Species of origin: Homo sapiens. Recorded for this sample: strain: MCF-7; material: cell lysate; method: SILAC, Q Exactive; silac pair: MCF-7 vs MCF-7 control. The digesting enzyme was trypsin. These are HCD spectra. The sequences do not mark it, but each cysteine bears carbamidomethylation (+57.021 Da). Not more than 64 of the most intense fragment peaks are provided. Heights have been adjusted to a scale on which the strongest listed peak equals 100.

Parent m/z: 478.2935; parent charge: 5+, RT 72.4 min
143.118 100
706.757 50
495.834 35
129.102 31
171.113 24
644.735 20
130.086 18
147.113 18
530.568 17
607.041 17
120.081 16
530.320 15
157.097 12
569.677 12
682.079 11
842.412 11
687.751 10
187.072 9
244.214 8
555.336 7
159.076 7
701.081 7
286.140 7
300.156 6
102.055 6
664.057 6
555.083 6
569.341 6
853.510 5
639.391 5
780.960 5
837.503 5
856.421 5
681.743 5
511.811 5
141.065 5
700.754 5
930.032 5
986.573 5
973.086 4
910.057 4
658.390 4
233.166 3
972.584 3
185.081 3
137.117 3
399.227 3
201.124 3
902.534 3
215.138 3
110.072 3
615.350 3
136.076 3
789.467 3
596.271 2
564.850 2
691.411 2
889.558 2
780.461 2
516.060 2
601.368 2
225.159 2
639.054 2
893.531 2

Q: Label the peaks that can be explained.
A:
ion	m/z
y1+ +K	147.113
y8+	889.558
y13++	789.467
y14++ +K	853.510
y14+++	569.341
y15++ +I	910.057
y15+++	607.041
y16+++ +I	644.735
y17+++ +E	687.751
y18+++ +G	706.757
b2+ +GL	171.113
b16++	930.032
b17++ +L	986.573
y1-H2O+	129.102
y1-NH3+	130.086
y10-NH3++	564.850
y13-H2O++	780.461
y13-NH3++	780.960
a2+	143.118
internal VG	157.097
internal GE-CO	159.076
internal GE	187.072
internal VGE	286.140
internal GEI	300.156
internal LVGE	399.227
imm E	102.055
imm F	120.081

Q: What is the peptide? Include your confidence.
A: GLVGEIIKRFEQKGFRLVGLK
Assignment confidence: confident, 99%
Other contenders: none found

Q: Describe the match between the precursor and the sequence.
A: The expected m/z is 478.2915, making the error +4.1 ppm.